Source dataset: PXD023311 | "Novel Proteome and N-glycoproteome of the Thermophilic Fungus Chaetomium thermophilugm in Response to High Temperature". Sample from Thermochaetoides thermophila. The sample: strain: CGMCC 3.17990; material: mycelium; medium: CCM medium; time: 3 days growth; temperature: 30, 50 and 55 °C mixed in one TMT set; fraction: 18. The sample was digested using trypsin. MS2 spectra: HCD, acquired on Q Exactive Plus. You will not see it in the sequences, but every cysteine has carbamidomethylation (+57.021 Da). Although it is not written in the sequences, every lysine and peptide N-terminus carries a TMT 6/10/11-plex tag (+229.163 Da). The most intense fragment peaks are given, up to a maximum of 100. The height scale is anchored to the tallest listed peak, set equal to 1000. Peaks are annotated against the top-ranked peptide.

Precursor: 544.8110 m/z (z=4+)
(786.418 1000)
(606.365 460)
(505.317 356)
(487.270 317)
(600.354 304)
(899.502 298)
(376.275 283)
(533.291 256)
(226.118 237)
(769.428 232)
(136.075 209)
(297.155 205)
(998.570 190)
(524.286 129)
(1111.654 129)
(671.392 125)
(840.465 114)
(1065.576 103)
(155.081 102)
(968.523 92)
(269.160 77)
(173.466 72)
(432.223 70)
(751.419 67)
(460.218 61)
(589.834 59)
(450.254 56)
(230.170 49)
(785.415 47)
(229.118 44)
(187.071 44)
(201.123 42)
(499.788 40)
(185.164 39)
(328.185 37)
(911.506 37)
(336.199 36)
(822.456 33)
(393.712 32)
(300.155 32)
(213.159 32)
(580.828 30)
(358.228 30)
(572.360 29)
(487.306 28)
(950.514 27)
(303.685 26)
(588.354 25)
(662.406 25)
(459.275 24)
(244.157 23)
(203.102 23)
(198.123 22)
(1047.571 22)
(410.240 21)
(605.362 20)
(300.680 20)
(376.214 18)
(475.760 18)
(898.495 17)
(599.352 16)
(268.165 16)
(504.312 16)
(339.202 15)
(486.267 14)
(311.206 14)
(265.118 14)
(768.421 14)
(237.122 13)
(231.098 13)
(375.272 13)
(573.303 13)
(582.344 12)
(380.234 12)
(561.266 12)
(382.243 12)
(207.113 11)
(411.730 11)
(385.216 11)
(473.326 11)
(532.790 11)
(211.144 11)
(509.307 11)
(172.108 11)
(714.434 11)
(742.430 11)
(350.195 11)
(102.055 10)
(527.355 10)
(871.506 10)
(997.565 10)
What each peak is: imm E = 102.06; imm Y = 136.08; int(PG) = 155.08; int(IV-CO) = 185.16; int(AD) = 187.07; int(DI-CO) = 201.12; int(TE-CO) = 203.10; int(LP) = 211.14; int(IV) = 213.16; int(PGA) = 226.12; int(DI) = 229.12; cleaved tag = 230.17; int(TE) = 231.10; int(YT-CO) = 237.12; y2-H2O 2+ = 244.16; int(YT) = 265.12; int(LPG) = 268.17; int(PGAA) = 297.16; int(IAD) = 300.16; y3 2+ = 303.69; int(DIV) = 328.19; int(LPGA) = 339.20; b2 = 358.23; y4-H2O 2+ = 376.21; y1 = 376.28; y4 2+ = 385.22; y5-H2O 2+ = 411.73; a3 = 459.28; int(PGAAY) = 460.22; y7-H2O 2+ = 475.76; b3 = 487.27; y2-H2O = 487.31; y2 = 505.32; y8-H2O 2+ = 524.29; y8 2+ = 533.29; int(PGAAYT) = 561.27; a4 = 572.36; y9-H2O 2+ = 580.83; b4-H2O = 582.34; y3-H2O = 588.35; y9 2+ = 589.83; b4 = 600.35; y3 = 606.37; b5 = 671.39; y4-H2O = 751.42; y4 = 769.43; b6 = 786.42; y5-H2O = 822.46; y5 = 840.47; a7 = 871.51; b7 = 899.50; y6 = 911.51; y7-H2O = 950.51; y7 = 968.52; b8 = 998.57; y8-H2O = 1047.57; y8 = 1065.58; b9 = 1111.65
Proposed peptide: GAEIADIVLPGAAYTEK (99%)
Backbone bonds with an ion: 15 of 16
Organism: Chaetomium thermophilum
Residues the ladder does not order: G1-A2